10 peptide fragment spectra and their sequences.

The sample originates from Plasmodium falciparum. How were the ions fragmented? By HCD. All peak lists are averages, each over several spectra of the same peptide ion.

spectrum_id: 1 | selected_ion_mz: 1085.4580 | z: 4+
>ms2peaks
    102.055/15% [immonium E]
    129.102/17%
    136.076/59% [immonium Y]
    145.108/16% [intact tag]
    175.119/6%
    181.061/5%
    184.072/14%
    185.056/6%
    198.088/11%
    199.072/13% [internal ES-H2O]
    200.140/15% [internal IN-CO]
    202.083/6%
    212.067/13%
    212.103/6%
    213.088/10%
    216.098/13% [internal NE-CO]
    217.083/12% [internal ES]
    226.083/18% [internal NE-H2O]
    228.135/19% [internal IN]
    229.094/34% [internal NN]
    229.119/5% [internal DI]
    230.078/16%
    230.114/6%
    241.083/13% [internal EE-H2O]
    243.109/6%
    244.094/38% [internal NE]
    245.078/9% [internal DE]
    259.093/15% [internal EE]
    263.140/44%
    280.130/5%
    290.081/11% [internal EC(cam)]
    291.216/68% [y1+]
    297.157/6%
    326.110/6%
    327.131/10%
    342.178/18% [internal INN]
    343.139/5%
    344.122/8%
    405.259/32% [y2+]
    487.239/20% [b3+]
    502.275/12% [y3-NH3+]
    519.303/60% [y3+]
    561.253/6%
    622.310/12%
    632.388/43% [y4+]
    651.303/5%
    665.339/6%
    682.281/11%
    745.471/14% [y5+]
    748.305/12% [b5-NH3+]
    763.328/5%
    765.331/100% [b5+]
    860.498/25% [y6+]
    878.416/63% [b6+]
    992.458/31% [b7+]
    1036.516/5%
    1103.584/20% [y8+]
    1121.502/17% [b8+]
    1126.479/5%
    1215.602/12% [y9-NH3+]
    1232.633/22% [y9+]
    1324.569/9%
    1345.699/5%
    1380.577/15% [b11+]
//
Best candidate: (itraq4)-NNNYDINESDGVGDYGDDEC(cam)EEESEIENEDIINNK(itraq4) (prob. 90%)
PTMs: an iTRAQ 4-plex tag on the N-terminus, carbamidomethylation on C20 and an iTRAQ 4-plex tag on K35 | Formula: C170[13C]6H264N46[15N]2O78S | Order not shown by the fragments: N1-N3, Y4-D5, S9-G11, V12-I26, N28-E29

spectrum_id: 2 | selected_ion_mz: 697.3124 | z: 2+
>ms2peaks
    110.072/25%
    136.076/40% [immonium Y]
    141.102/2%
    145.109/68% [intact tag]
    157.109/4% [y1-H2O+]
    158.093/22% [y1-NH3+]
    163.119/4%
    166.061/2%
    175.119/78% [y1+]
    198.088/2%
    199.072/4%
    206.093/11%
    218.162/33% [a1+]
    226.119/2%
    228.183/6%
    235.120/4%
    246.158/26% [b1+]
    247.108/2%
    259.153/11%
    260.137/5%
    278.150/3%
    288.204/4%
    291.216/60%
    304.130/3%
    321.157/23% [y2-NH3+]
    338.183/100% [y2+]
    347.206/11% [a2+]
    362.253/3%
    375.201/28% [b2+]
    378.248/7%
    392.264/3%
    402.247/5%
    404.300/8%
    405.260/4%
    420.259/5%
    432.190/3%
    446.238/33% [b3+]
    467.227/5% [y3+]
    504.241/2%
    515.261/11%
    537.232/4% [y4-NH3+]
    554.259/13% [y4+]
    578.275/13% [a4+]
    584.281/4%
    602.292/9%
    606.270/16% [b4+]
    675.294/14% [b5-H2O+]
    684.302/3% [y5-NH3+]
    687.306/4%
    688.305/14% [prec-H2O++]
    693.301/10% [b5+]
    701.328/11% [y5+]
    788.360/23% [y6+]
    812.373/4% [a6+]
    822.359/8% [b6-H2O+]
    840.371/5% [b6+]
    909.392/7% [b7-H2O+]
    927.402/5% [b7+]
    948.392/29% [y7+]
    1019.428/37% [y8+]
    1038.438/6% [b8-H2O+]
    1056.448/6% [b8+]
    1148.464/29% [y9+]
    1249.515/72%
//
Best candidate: (itraq4)-TEAC(cam)SFSEYR (prob. 99%)
PTMs: an iTRAQ 4-plex tag on the N-terminus and carbamidomethylation on C4 | Formula: C56[13C]3H88N15[15N]O21S | Order not shown by the fragments: none

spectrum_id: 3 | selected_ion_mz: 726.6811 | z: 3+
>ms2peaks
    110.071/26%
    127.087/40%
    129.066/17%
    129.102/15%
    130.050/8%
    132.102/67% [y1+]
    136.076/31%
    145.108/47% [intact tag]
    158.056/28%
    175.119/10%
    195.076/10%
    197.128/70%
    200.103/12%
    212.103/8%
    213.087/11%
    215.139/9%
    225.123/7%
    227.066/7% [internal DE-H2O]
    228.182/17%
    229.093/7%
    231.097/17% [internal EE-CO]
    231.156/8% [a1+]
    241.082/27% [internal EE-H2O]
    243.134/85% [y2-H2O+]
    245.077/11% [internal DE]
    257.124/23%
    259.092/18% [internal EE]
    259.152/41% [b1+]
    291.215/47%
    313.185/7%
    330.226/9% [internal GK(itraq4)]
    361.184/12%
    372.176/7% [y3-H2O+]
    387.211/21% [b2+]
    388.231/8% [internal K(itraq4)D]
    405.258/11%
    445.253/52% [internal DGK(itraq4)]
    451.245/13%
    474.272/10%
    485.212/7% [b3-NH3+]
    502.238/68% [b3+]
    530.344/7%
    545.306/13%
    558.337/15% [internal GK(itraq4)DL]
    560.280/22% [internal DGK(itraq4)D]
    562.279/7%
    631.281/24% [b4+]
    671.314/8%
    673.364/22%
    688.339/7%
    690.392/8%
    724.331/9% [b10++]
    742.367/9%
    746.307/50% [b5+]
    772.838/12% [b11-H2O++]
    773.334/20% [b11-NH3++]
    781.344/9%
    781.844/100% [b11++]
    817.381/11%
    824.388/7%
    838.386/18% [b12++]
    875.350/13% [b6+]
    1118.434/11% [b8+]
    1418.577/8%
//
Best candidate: (itraq4)-NQDEDEQDGK(itraq4)DLIEEI (prob. 99%)
PTMs: an iTRAQ 4-plex tag on the N-terminus and an iTRAQ 4-plex tag on K10 | Formula: C84[13C]6H144N22[15N]2O38 | Order not shown by the fragments: Q7-D8, G9-K10, I13-E15

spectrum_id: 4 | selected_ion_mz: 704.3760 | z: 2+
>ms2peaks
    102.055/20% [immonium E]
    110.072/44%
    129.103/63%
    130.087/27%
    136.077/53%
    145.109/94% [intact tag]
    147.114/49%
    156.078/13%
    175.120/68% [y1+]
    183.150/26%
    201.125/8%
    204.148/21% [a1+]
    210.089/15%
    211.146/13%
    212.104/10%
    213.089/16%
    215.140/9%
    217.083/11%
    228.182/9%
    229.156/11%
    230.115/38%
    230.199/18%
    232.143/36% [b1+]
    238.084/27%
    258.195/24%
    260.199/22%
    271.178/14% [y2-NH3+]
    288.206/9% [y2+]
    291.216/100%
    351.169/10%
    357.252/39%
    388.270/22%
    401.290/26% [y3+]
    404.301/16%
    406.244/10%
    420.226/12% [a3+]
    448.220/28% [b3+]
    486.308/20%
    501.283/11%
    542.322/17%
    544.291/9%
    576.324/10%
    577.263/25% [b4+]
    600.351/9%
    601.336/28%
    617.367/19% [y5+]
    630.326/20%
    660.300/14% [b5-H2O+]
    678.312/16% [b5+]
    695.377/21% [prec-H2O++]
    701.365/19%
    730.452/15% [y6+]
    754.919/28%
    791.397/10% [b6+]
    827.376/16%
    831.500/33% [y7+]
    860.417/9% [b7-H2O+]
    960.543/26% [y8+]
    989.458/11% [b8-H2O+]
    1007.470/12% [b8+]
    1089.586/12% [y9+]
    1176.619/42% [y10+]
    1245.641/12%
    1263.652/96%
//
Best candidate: (itraq4)-SSEETLSEIIR (prob. 99%)
PTMs: an iTRAQ 4-plex tag on the N-terminus | Formula: C56[13C]3H102N15[15N]O23 | Order not shown by the fragments: S7-E8

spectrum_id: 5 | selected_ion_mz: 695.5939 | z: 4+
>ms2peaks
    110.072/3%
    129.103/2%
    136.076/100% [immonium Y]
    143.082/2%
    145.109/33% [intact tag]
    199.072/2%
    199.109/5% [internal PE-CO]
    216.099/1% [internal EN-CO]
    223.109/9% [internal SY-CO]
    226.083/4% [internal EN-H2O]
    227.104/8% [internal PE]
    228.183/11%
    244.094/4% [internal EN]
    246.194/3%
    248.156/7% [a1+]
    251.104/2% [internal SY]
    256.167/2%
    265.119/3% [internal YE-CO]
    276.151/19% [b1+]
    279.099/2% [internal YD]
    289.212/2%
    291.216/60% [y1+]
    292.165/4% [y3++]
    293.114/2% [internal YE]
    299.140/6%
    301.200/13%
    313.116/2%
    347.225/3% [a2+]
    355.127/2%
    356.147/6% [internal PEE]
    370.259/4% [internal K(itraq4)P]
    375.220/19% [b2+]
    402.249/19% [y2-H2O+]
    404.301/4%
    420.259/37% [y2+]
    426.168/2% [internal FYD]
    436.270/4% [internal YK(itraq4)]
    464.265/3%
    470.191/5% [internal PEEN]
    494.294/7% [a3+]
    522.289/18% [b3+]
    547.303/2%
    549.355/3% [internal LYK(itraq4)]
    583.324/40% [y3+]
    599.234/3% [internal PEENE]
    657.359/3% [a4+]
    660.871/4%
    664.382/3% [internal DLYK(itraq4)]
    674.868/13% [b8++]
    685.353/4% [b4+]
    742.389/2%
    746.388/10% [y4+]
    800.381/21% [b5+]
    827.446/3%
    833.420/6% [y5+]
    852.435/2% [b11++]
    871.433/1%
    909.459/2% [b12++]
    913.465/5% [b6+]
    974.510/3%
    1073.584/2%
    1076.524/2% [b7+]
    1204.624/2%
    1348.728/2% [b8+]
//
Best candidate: (itraq4)-MVFYDLYK(itraq4)PEENESYYEK(itraq4) (prob. 99%)
PTMs: an iTRAQ 4-plex tag on the N-terminus, an iTRAQ 4-plex tag on K8 and an iTRAQ 4-plex tag on K18 | Formula: C121[13C]9H187N24[15N]3O38S | Order not shown by the fragments: P9-E11

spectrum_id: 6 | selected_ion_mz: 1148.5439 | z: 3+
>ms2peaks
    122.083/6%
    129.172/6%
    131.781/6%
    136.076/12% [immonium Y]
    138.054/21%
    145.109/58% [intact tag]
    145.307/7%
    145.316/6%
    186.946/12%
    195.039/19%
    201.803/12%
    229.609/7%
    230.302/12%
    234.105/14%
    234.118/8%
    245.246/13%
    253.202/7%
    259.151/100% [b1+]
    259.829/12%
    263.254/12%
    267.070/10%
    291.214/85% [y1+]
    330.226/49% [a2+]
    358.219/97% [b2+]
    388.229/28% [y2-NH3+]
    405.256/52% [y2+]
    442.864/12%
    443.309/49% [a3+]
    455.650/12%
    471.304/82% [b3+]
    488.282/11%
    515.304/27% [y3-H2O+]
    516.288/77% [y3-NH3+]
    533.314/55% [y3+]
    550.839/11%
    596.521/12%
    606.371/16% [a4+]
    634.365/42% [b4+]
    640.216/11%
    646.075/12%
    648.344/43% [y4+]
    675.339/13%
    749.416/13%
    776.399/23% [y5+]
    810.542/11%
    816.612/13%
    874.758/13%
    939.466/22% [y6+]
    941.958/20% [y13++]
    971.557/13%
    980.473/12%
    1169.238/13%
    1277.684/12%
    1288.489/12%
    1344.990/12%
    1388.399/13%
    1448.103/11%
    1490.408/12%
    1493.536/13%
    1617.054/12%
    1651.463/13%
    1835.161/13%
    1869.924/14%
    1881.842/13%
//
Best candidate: (itraq4)-NVIYNNNNNNNEK(itraq4)DQNADQYQDQNK(itraq4) (prob. 90%)
PTMs: an iTRAQ 4-plex tag on the N-terminus, an iTRAQ 4-plex tag on K13 and an iTRAQ 4-plex tag on K25 | Formula: C133[13C]9H219N44[15N]3O53 | Order not shown by the fragments: N5-E12, K13-Q19

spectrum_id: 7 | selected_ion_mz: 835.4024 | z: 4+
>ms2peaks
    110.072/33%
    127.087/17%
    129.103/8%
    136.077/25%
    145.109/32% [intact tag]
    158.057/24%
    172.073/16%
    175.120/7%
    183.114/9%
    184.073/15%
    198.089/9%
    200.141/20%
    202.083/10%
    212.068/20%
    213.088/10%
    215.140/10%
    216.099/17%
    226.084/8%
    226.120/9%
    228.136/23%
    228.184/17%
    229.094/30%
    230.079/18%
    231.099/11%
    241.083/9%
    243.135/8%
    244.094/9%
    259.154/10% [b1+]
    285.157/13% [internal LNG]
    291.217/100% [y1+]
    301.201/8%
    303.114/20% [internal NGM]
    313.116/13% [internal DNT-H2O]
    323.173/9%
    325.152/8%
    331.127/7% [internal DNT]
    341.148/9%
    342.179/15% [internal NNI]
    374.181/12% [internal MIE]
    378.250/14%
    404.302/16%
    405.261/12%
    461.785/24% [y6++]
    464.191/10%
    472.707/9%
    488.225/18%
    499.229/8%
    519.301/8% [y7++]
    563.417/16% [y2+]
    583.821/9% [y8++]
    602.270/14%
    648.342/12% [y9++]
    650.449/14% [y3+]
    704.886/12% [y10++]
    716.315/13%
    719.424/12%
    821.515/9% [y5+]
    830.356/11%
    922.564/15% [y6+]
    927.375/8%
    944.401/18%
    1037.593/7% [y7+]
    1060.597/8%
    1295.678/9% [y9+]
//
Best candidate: (itraq4)-NNNNNNNIDNTELNGMIEEDTGNSK(itraq4)K(itraq4) (prob. 90%)
PTMs: an iTRAQ 4-plex tag on the N-terminus, an iTRAQ 4-plex tag on K25 and an iTRAQ 4-plex tag on K26 | Formula: C125[13C]9H220N41[15N]3O53S | Order not shown by the fragments: N2-M16, G22-N23

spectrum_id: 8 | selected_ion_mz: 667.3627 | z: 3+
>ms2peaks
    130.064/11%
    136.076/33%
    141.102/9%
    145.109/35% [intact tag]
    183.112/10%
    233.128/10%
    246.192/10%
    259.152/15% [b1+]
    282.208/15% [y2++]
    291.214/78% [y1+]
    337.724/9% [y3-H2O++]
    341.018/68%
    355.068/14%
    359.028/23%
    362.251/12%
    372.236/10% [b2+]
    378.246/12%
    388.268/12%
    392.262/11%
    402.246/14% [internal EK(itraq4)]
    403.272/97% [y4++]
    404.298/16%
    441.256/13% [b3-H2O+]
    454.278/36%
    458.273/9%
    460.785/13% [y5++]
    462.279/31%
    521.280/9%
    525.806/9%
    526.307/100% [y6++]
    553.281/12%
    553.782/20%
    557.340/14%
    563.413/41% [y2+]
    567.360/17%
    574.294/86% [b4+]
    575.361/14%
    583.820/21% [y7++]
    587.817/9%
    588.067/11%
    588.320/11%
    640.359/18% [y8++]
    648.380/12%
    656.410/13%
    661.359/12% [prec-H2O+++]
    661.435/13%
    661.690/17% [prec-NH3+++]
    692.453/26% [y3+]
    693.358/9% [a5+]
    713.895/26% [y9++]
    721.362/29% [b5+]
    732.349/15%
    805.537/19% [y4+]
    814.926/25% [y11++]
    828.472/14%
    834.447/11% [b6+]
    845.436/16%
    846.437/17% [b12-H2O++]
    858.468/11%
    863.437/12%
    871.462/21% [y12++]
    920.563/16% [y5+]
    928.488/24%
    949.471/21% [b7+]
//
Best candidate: (itraq4)-NISDFIDMDIEK(itraq4)K(itraq4) (prob. 99%)
PTMs: an iTRAQ 4-plex tag on the N-terminus, an iTRAQ 4-plex tag on K12 and an iTRAQ 4-plex tag on K13 | Formula: C80[13C]9H146N19[15N]3O27S | Order not shown by the fragments: S3-D4

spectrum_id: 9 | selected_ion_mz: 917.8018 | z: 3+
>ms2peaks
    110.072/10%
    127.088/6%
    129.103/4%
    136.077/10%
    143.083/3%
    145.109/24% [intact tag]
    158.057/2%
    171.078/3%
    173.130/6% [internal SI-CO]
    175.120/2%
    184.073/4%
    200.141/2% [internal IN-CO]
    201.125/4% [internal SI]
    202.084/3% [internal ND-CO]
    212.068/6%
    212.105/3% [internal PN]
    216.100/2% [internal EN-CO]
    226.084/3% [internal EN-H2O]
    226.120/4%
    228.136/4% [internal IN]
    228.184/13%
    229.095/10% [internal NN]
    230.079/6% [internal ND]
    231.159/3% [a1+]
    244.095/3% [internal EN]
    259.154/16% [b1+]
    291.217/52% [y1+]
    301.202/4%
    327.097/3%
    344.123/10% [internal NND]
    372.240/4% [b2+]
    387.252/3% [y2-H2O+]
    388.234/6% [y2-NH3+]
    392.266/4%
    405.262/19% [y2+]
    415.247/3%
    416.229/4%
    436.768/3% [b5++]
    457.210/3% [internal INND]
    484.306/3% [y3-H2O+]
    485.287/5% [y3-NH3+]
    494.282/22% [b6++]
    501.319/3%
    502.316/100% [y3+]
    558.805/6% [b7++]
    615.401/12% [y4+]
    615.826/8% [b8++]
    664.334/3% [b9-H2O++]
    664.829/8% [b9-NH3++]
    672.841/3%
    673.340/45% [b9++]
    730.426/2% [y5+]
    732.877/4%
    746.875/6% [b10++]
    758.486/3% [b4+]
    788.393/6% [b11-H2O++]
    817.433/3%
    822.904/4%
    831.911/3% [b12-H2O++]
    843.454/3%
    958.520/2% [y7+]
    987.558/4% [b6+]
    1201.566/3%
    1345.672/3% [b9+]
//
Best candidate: (itraq4)-NINK(itraq4)NDENDFTSINNDIPNK(itraq4) (prob. 99%)
PTMs: an iTRAQ 4-plex tag on the N-terminus, an iTRAQ 4-plex tag on K4 and an iTRAQ 4-plex tag on K20 | Formula: C108[13C]9H187N32[15N]3O41 | Order not shown by the fragments: N3-K4, T11-I13

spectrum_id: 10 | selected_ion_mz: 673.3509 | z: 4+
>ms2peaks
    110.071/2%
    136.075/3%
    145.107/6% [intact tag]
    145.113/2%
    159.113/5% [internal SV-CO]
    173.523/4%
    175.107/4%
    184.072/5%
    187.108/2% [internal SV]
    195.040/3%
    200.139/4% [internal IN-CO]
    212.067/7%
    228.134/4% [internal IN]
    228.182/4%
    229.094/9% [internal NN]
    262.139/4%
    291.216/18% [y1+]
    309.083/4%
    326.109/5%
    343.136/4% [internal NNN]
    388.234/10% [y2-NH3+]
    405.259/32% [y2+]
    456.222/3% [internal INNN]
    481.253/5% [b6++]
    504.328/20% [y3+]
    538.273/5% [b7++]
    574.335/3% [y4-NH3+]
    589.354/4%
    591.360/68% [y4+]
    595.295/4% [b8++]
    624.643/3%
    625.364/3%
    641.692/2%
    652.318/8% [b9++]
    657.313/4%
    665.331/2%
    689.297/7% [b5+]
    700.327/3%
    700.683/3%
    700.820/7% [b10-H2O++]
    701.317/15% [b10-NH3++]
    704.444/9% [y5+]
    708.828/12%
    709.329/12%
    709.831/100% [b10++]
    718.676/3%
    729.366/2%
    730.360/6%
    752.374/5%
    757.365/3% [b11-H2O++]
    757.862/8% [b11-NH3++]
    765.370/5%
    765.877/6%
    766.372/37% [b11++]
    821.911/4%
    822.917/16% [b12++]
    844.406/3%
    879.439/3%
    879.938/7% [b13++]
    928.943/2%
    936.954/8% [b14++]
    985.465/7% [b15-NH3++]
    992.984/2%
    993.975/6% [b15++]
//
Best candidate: (itraq4)-SNNNDK(itraq4)NNNDIINNNISVNK(itraq4) (prob. 99%)
PTMs: an iTRAQ 4-plex tag on the N-terminus, an iTRAQ 4-plex tag on K6 and an iTRAQ 4-plex tag on K20 | Formula: C101[13C]9H184N35[15N]3O40 | Order not shown by the fragments: S1-D5